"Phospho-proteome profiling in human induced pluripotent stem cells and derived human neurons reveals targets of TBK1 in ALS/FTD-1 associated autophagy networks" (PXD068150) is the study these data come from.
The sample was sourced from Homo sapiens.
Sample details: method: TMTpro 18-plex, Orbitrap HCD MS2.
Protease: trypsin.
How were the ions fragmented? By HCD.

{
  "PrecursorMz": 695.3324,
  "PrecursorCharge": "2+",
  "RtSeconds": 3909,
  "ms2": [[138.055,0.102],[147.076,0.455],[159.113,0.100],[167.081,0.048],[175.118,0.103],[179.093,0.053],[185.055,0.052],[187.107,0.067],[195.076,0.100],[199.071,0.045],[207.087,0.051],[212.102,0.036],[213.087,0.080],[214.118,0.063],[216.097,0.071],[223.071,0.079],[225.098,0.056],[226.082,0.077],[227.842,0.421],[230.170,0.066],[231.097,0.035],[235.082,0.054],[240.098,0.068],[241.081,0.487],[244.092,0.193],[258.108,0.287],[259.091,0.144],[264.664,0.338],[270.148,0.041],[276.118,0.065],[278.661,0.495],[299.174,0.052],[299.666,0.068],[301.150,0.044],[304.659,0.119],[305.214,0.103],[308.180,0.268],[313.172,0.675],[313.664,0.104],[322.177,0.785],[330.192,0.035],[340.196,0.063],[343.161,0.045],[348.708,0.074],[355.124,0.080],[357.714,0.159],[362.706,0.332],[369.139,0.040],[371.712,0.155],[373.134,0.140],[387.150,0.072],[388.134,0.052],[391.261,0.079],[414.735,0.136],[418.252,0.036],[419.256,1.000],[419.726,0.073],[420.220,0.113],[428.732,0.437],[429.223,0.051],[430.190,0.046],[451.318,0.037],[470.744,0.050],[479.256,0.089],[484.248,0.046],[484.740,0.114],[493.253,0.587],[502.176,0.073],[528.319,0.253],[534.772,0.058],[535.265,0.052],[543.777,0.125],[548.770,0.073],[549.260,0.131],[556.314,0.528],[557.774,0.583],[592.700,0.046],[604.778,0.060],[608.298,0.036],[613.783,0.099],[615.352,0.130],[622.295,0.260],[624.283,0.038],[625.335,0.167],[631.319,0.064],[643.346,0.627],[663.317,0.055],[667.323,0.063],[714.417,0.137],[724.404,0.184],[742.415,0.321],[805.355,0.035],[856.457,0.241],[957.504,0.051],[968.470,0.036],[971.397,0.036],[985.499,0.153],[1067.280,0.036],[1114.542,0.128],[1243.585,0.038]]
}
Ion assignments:
* 147.076 = y1
* 159.113 = SV-28 internal
* 187.107 = SV internal
* 207.087 = HS-18 internal
* 214.118 = VN internal
* 216.097 = NE-28 internal
* 225.098 = HS internal
* 226.082 = NE-18 internal
* 244.092 = NE internal
* 258.108 = y2-18
* 259.091 = y2-17
* 276.118 = y2
* 301.150 = SVN internal
* 305.214 = cleaved tag
* 343.161 = VNE internal
* 355.124 = NEE-18 internal
* 362.706 = b4-18(2+)
* 371.712 = b4(2+)
* 373.134 = NEE internal
* 387.150 = y3-18
* 388.134 = y3-17
* 391.261 = a1
* 419.256 = b1
* 419.726 = b5-18(2+)
* 420.220 = b5-17(2+)
* 428.732 = b5(2+)
* 430.190 = SVNE internal
* 484.248 = b6-18(2+)
* 484.740 = b6-17(2+)
* 493.253 = b6(2+)
* 502.176 = NEEE internal
* 528.319 = a2
* 548.770 = b7-18(2+)
* 549.260 = b7-17(2+)
* 556.314 = b2
* 557.774 = b7(2+)
* 613.783 = b8-17(2+)
* 615.352 = a3
* 622.295 = b8(2+)
* 625.335 = b3-18
* 643.346 = b3
* 714.417 = a4
* 724.404 = b4-18
* 742.415 = b4
* 856.457 = b5
* 957.504 = a6
* 968.470 = b6-17
* 971.397 = y8
* 985.499 = b6
* 1114.542 = b7
* 1243.585 = b8
Top hit: (+304.21)-NHSVNEEEQ (confidence 0.99)
Mass error: +0.7 ppm; Intensity explained: 60%; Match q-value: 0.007; Species: Homo sapiens; Precursor neutral mass: 1388.650 Da; Peptide ends: one end was not made by the enzyme; Stretches of unproven order: none